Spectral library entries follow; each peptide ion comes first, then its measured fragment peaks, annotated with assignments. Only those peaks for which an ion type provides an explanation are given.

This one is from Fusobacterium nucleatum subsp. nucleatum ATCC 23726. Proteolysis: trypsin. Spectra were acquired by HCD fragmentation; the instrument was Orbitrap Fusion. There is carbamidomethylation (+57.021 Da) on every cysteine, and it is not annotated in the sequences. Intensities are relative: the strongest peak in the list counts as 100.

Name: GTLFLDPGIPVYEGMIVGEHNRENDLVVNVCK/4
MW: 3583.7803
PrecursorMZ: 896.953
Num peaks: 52
169.134 39 int. PV-28
185.165 16 int. IV-28
197.129 33 int. PV
201.124 8 int. LD-28
213.087 27 int. DP
213.160 31 int. IV
215.140 11 int. TL
229.119 8 int. LD
233.165 39 int. LF-28
254.151 97 b3-18
261.160 29 int. LF
268.166 31 int. PGI
270.109 72 int. DPG
272.161 26 b3
289.134 6 y2-18
293.114 6 int. YE
307.144 42 y2
350.136 8 int. YEG
360.193 18 int. PVY
376.188 19 int. FLD
383.194 22 int. LDPG
391.235 17 a4
401.220 12 b4-18
406.213 16 y3
419.230 20 b4
489.236 14 int. PVYE
489.272 6 int. LFLD
503.230 8 y4-17
514.305 10 b5-18
520.257 38 y4
546.258 10 int. PVYEG
619.326 34 y5
677.299 19 int. PVYEGM
718.394 10 y6
790.383 13 y13-17^2
798.901 7 y13^2
831.478 19 y7
891.107 19 y23^3
891.439 37 y23^3 M+1
914.500 9 b9
941.468 20 y16^2
998.010 12 y17^2
1063.531 8 b20^2
1092.041 30 y19^2
1156.564 20 y20^2
1229.586 9 y21-17^2
1238.096 44 y21^2
1287.629 10 y22^2
1327.152 7 y23-18^2
1327.646 22 y23-17^2
1336.156 100 y23^2
1782.859 7 y15
Assignment confidence: 0.99

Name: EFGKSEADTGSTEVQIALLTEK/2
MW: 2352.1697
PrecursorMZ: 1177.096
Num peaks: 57
185.129 10 int. IA
186.124 100 int. GK
197.129 9 int. LT-18
201.124 10 int. EV-28
215.139 13 int. LT
217.082 12 int. SE
227.176 8 int. LL
228.135 14 int. VQ
229.119 7 int. EV
231.098 11 int. TE
242.150 9 int. QI
249.124 23 a2
258.145 20 y2-18
259.108 17 b2-18
276.156 22 y2
277.119 9 b2
298.213 9 int. IAL
313.188 9 int. QIA
333.193 7 int. FGK
334.141 7 b3
341.220 7 int. VQI
377.204 69 y3
426.272 9 int. QIAL
444.225 15 b4-18
462.237 11 b4
472.278 39 y4-18
490.289 48 y4
531.257 21 b5-18
549.269 16 b5
603.374 45 y5
660.300 14 b6-18
670.289 8 b13^2
674.411 67 y6
678.312 14 b6
731.339 9 b7-18
749.351 13 b7
783.853 11 b15^2
787.496 24 y7
846.367 13 b8-18
864.378 12 b8
898.533 9 y8-17
915.555 18 y8
1014.624 14 y9
1143.668 8 y10
1168.592 13 parent-17^2
1244.711 9 y11
1331.742 8 y12
1332.752 9 y12 M+1
1339.578 8 b13
1388.766 19 y13
1420.631 8 b14-18
1489.819 19 y14
1604.842 11 y15
1605.843 15 y15 M+1
1675.886 17 y16
1891.961 7 y18
1892.962 13 y18 M+1
Assignment confidence: 0.99